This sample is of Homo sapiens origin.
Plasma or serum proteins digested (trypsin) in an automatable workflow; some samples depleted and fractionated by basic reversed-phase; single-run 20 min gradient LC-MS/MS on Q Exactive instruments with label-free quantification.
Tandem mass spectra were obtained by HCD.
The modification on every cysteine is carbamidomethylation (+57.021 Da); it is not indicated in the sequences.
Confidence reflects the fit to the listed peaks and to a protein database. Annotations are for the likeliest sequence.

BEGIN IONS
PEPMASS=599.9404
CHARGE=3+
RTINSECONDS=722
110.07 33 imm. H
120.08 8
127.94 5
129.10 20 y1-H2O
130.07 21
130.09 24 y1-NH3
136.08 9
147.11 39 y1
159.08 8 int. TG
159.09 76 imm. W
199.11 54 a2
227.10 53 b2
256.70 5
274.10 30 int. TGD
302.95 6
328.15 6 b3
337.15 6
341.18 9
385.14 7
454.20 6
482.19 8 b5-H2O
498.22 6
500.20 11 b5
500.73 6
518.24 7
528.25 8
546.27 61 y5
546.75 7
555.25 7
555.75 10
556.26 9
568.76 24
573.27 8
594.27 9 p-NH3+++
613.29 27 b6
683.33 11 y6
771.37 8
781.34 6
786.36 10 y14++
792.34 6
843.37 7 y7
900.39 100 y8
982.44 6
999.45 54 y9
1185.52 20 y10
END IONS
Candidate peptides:
  PETGDLWVGCHPNGMK (secure, 99%)
PTMs: only the fixed ones
Formula: C77H116N22O24S2
Calculated mass: 1796.7974 Da
Precursor error: +1.1 ppm
Protein match: Serum paraoxonase/arylesterase 1 (PON1, P27169)
Organism: Homo sapiens